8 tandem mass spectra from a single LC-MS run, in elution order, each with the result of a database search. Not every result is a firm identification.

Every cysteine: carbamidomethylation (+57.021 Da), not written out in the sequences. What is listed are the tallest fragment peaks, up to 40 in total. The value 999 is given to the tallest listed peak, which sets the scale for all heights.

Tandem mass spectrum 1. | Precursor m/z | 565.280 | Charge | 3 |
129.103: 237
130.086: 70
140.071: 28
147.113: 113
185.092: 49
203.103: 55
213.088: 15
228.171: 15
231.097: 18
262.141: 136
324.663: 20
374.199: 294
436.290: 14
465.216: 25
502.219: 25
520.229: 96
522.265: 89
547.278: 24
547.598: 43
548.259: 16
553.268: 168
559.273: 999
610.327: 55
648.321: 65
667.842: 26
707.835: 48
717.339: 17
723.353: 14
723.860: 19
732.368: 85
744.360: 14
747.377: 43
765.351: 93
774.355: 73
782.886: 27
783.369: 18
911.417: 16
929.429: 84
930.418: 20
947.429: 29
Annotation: 147.113 y1 +K, 262.141 y2 +D, 520.229 y4 +EE, 648.321 y5 +K, 324.663 y5^2, 747.377 y6 +V, 374.199 y6^2, 610.327 y10^2, 667.842 y11^2 +D, 732.368 y12^2 +E, 782.886 y13^2 +T, 522.265 y13^3, 231.097 b2 +ET, 947.429 b8, 774.355 b13^2, 129.103 y1-H2O, 130.086 y1-NH3, 502.219 y4-H2O, 723.353 y12-H2O^2, 723.860 y12-NH3^2, 213.088 b2-H2O, 929.429 b8-H2O, 930.418 b8-NH3, 465.216 b8-H2O^2, 707.835 b12-H2O^2, 765.351 b13-H2O^2, 203.103 a2, 559.273 parent-H2O^3, 228.171 int. VK
Leading candidate: ETEDKKTDVKEEDK
Est. probability: 99%
Formula: C69H116N18O31
Cleavages seen: 9 of 13
Stretches of unproven order: K5-D8

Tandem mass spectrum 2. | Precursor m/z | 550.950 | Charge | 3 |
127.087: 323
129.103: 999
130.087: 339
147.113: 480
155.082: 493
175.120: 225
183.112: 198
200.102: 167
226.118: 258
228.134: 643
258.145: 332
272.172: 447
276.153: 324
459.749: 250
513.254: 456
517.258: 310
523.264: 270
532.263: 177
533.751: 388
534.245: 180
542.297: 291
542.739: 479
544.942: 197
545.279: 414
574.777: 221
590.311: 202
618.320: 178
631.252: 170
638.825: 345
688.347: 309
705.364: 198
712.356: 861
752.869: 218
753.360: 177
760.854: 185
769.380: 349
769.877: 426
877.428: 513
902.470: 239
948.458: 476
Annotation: 147.113 y1 +K, 276.153 y2 +E, 590.311 y5 +KGE, 459.749 y8^2 +KAE, 517.258 y9^2 +D, 574.777 y10^2 +D, 638.825 y11^2 +K, 712.356 y12^2 +F, 769.380 y13^2 +N, 513.254 y13^3, 228.134 b2 +LN, 618.320 b5 +FKD, 688.347 b12^2, 752.869 b13^2 +E, 129.103 y1-H2O, 130.087 y1-NH3, 258.145 y2-H2O, 760.854 y13-NH3^2, 544.942 parent-H2O^3, 545.279 parent-NH3^3, 769.877 y13^2 iso1
Leading candidate: LNFKDDKAEKGEEK
Est. probability: 99%
Formula: C71H115N19O26
Cleavages seen: 9 of 13
Stretches of unproven order: K7-E9, K10-E12

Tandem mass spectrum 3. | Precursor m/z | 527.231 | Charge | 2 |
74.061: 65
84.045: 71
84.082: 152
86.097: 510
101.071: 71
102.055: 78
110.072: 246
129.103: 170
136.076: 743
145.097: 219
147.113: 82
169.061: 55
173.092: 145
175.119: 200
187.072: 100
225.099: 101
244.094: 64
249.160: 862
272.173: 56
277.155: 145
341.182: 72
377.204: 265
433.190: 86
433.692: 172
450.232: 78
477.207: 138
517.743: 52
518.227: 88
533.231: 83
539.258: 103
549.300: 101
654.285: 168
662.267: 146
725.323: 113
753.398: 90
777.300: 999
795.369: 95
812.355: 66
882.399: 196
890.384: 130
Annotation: 175.119 y1 +R, 533.231 y4 +N[Deamidated]QD, 662.267 y5 +E, 777.300 y6 +D, 890.384 y7 +I, 277.155 b2 +YI, 249.160 a2, 518.227 parent-H2O^2, 244.094 int. N[Deamidated]Q, 84.045 immonium E-H2O, 86.097 immonium L/I, 101.071 immonium Q, 102.055 immonium E, 136.076 immonium Y
Leading candidate: YIDEN[Deamidated]QDR
Est. probability: 55%
Alternative assignments: YIDENQ[Deamidated]DR - 45%
The doubt is over which residue is modified.

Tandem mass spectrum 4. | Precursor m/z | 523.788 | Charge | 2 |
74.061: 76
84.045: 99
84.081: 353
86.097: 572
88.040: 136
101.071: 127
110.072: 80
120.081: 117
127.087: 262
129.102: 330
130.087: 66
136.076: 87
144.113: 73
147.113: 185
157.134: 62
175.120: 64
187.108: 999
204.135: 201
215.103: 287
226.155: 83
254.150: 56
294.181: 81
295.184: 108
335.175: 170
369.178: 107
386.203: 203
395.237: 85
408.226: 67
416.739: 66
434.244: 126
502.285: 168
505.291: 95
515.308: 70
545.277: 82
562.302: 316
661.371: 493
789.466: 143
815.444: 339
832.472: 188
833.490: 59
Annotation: 147.113 y1 +K, 204.135 y2 +G, 335.175 y3 +M, 434.244 y4 +V, 562.302 y5 +Q, 661.371 y6 +V, 789.466 y7 +K, 395.237 y7^2, 386.203 b3 +[Carbamyl]-DVK, 129.102 y1-H2O, 130.087 y1-NH3, 187.108 y2-NH3, 545.277 y5-NH3, 369.178 b3-NH3, 84.045 immonium Q-NH3, 84.081 immonium K-NH3, 88.040 immonium D, 101.071 immonium Q
Leading candidate: [Carbamyl]-DVKVQVMGK
Est. probability: 95%
Formula: C44H79N13O14S
Cleavages seen: 7 of 8
Stretches of unproven order: D1-V2

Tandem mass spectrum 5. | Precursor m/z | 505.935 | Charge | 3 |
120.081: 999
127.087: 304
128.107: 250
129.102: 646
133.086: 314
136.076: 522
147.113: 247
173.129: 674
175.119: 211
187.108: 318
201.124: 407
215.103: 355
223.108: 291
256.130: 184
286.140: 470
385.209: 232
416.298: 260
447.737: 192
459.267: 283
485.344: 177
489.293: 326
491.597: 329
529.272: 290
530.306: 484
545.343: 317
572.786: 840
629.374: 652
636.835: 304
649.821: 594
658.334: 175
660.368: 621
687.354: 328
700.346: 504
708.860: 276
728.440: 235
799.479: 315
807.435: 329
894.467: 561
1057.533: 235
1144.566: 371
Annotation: 147.113 y1 +K, 416.298 y3 +IR, 545.343 y4 +E, 660.368 y5 +D, 807.435 y6 +F, 894.467 y7 +S, 447.737 y7^2, 1057.533 y8 +Y, 529.272 y8^2, 1144.566 y9 +S, 572.786 y9^2, 636.835 y10^2 +K, 687.354 y11^2 +T, 129.102 y1-H2O, 120.081 immonium F, 136.076 immonium Y
Leading candidate: [Carbamyl]-VTKSYSFDEIRK
Est. probability: 98%
Formula: C67H106N18O22
Cleavages seen: 10 of 11
Stretches of unproven order: I10-R11

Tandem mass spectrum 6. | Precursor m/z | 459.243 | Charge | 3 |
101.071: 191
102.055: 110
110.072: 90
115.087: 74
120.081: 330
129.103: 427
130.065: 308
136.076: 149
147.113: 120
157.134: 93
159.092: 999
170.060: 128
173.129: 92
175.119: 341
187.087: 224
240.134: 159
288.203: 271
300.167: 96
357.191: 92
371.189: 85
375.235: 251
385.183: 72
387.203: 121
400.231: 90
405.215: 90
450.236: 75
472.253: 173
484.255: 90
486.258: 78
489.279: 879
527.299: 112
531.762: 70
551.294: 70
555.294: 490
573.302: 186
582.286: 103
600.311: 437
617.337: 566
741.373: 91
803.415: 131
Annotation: 175.119 y1 +R, 288.203 y2 +I, 375.235 y3 +S, 489.279 y4 +N, 617.337 y5 +Q, 803.415 y6 +W, 486.258 y8^2 +PA, 405.215 b3 +EKF, 573.302 b5 +PA, 472.253 y4-NH3, 600.311 y5-NH3, 300.167 y5-H2O^2, 240.134 b2-H2O, 387.203 b3-H2O, 484.255 b4-H2O, 555.294 b5-H2O, 741.373 b6-H2O, 371.189 b6-H2O^2, 102.055 a1, 101.071 immonium Q, 120.081 immonium F, 159.092 immonium W
Leading candidate: EKFPAWQNSIR
Est. probability: 99%
Formula: C63H94N18O17
Cleavages seen: 7 of 10
Stretches of unproven order: E1-F3, P4-A5

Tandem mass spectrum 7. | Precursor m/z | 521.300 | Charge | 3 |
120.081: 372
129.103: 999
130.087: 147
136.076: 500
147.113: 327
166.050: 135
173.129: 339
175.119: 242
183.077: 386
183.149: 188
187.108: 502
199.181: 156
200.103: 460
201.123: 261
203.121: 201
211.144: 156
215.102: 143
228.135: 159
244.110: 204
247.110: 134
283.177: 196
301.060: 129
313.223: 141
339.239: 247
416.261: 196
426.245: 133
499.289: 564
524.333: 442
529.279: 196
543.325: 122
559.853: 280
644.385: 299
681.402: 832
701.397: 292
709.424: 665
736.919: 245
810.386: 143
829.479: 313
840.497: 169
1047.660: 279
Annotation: 147.113 y1 +K, 499.289 y5, 709.424 y7 +PL, 1047.660 y10 +PLK, 524.333 y10^2, 559.853 y11^2 +A, 681.402 y13^2 +GW, 200.103 b2 +AQ, 129.103 y1-H2O, 130.087 y1-NH3, 201.123 y2-NH3, 736.919 y14-NH3^2, 183.077 b2-NH3, 183.149 int. PL-CO, 211.144 int. PL, 244.110 int. GW, 339.239 int. PLK
Leading candidate: AQGWAPLKPLPPSAK isolated at M+1
Est. probability: 90%
Formula: C74H117N19O18
Cleavages seen: 6 of 14
Stretches of unproven order: A1-Q2, G3-W4, P6-K8, P9-L10, P11-A14

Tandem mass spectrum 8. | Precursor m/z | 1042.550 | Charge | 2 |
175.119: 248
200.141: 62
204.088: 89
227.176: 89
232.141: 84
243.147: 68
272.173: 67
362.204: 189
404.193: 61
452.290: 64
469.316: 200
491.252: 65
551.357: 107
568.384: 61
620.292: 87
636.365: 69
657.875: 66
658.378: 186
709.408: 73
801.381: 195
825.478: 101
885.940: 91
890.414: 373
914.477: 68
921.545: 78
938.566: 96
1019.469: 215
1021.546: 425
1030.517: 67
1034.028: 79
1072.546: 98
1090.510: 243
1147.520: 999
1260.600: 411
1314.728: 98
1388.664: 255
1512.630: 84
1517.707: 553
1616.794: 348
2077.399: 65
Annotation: 362.204 y3 +SQK, 491.252 y4 +E, 620.292 y5 +E, 890.414 y8 +GNV, 1019.469 y9 +E, 1090.510 y10 +A, 1147.520 y11 +G, 1260.600 y12 +L, 1388.664 y13 +Q, 1517.707 y14 +E, 1616.794 y15 +V, 227.176 b2 +LL, 1034.028 parent-NH3^2
Leading candidate: LLAK[Acetyl]VEQLGAEGNVEESQK
Est. probability: 80%
Alternative assignments: [Acetyl]-LLAKVEQLGAEGNVEESQK - 15%
The doubt is over which residue is modified.

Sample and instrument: Sample organism: Homo sapiens. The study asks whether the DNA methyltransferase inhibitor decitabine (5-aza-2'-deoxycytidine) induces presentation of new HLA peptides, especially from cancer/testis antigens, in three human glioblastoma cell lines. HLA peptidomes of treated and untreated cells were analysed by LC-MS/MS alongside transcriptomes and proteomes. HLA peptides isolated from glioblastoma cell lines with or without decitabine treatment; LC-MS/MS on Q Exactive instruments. The sample: material: glioblastoma cell line cells. Fragmentation by HCD.